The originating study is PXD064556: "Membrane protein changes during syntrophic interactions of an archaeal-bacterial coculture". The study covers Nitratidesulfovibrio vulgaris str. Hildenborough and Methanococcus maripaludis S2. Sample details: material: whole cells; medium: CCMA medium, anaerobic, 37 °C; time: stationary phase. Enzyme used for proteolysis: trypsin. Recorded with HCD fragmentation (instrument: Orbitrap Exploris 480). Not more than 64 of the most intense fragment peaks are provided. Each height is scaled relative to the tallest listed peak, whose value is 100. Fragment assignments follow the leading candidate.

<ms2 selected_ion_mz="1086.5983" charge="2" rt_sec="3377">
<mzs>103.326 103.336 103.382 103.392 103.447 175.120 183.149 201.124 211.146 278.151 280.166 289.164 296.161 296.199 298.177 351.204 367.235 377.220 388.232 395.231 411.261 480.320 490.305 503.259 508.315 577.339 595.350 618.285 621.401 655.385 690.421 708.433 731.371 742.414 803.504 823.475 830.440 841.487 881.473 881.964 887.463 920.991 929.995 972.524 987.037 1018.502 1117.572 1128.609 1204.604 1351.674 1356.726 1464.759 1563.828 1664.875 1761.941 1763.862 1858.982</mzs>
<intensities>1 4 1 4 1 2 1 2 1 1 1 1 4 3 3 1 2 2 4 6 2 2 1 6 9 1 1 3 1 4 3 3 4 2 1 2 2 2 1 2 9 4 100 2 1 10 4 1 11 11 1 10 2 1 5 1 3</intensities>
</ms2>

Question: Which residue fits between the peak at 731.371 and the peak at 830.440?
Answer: The two peaks differ by 99.069; this matches valine (V), residue mass 99.068.

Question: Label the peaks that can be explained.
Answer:
y1: 175.120
int. IP-28: 183.149
b2: 201.124
int. IP: 211.146
int. PPT-18: 278.151
int. SIP-18: 280.166
y2: 289.164
int. PPT: 296.161
b3-18: 296.199
int. SIP: 298.177
y3: 388.232
int. SIPP: 395.231
b4: 411.261
a5: 480.320
b5-18: 490.305
y4: 503.259
b5: 508.315
y5: 618.285
int. PPTVLF: 655.385
b7-18: 690.421
b7: 708.433
y6: 731.371
b8-18: 803.504
y7: 830.440
y16^2+: 881.473
y8: 887.463
y17-18^2+: 920.991
y17^2+: 929.995
y9: 1018.502
y10: 1117.572
y11: 1204.604
y12: 1351.674
y13: 1464.759
y14: 1563.828
y15: 1664.875
y16: 1761.941
y17: 1858.982

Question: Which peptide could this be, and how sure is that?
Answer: ISIPPTVLFSVMGVIDDVNR - secure, 99%